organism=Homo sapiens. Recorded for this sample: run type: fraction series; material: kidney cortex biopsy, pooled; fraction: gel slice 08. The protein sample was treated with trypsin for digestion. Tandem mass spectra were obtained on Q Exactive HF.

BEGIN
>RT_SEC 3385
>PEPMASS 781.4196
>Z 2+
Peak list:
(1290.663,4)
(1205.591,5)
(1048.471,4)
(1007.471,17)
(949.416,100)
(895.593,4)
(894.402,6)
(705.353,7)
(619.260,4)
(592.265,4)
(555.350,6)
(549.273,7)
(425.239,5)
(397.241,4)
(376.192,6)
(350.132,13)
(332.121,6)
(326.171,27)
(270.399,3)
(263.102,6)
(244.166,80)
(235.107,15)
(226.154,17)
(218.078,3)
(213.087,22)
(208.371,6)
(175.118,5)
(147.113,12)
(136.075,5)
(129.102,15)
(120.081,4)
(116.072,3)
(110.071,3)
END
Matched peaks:
  147.11 y1 +K
  244.17 y2 +P
  555.35 y5 +PTI
  895.59 y8 +KVL
  263.10 b2 +DF
  350.13 b3 +S
  894.40 b8
  1205.59 b11 +LPT
  129.10 y1-H2O
  226.15 y2-H2O
  332.12 b3-H2O
  235.11 a2
  120.08 imm. F
ID: DFSMADKVLPTIPK
Chance of being right: 99%
Alternative assignments: none
Modified residues: none; Chemical formula: C71H116N16O21S; Error: +1.6 ppm; Intensity explained: 44%; Bond coverage: 8 of 13; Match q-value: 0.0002; Protein: Coatomer subunit beta' (COPB2, P35606); Measured neutral mass: 1560.825 Da; Order taken from the database: D1-F2, M4-D6, K7-V8, P10-T11